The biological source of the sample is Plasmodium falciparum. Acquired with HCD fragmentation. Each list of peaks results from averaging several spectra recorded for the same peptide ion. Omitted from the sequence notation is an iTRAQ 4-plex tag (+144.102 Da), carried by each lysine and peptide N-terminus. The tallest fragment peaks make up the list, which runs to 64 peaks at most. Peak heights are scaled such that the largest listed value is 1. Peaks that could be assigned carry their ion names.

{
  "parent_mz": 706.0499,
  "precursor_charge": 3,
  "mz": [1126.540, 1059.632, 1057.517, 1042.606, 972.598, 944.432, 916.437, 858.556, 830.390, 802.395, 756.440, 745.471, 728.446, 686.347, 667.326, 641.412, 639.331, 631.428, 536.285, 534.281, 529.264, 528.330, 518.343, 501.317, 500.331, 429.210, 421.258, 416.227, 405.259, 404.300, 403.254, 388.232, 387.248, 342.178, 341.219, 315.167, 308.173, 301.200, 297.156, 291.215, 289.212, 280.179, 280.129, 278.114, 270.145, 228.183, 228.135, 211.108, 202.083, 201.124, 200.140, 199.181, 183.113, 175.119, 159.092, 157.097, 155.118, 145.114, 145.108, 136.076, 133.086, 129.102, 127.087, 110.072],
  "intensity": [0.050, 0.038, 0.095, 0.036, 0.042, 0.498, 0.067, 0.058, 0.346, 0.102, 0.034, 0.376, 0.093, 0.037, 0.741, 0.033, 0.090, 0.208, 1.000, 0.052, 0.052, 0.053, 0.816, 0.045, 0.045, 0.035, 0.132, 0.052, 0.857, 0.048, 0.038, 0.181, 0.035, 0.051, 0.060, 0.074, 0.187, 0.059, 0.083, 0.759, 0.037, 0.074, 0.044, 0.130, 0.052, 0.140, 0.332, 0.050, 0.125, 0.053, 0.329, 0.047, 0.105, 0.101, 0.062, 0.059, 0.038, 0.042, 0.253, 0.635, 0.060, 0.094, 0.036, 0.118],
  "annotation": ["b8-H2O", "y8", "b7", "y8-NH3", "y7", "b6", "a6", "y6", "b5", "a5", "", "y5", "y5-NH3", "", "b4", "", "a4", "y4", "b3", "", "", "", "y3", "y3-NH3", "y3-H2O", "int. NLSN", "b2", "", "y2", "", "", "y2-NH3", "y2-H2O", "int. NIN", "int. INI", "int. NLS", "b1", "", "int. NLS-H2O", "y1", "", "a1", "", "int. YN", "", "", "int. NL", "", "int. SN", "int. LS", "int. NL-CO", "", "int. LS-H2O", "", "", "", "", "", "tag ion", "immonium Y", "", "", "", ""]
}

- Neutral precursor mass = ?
  2115.128 Da, i.e. (m/z − 1.00728) × 3.

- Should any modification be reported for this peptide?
  None.

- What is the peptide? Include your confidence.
  YIDMYNLSNINIINK - 99%

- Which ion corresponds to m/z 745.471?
  Identity of m/z 745.471: y5 - the last 5 residues (NIINK), charge 1+.